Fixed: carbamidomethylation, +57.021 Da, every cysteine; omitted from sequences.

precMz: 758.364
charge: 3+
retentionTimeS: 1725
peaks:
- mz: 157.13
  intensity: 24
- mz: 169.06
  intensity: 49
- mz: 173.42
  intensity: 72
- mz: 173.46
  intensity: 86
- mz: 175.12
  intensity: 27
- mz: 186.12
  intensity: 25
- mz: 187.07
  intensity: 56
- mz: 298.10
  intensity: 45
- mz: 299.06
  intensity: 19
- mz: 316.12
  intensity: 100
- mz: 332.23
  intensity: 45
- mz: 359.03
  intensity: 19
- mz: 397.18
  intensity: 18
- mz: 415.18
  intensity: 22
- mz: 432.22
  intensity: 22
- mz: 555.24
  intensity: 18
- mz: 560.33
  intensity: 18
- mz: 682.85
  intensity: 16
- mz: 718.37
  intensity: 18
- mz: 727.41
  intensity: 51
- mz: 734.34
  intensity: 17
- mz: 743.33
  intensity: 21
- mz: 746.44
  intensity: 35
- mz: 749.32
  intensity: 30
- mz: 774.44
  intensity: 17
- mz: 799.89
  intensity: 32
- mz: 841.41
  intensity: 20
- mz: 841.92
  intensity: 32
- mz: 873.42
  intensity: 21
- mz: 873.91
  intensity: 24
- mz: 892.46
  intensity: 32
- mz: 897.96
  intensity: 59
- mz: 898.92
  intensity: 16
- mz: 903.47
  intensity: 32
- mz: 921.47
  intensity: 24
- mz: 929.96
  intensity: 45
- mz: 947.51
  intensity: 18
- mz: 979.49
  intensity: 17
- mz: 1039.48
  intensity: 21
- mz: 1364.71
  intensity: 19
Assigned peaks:
169.06 → b2-H2O
187.07 → b2
298.10 → b3-H2O
316.12 → b3
332.23 → y3
397.18 → b4-H2O
415.18 → b4
560.33 → y5
799.89 → y13(2+)
841.41 → y14-CH4SO(2+)
873.42 → y14(2+)
897.96 → y15-CH4SO(2+)
929.96 → y15(2+)
979.49 → y16(2+)
Candidates:
- (+42.01)-SGEVLM(+15.99)FENTRFEDLDGKK	35%
Measured neutral mass: 2272.070 Da

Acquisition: The analysed material came from Fusobacterium nucleatum subsp. nucleatum ATCC 23726. The protease used was trypsin. The peptide ions were fragmented by HCD; the mass spectrometer was Orbitrap Fusion.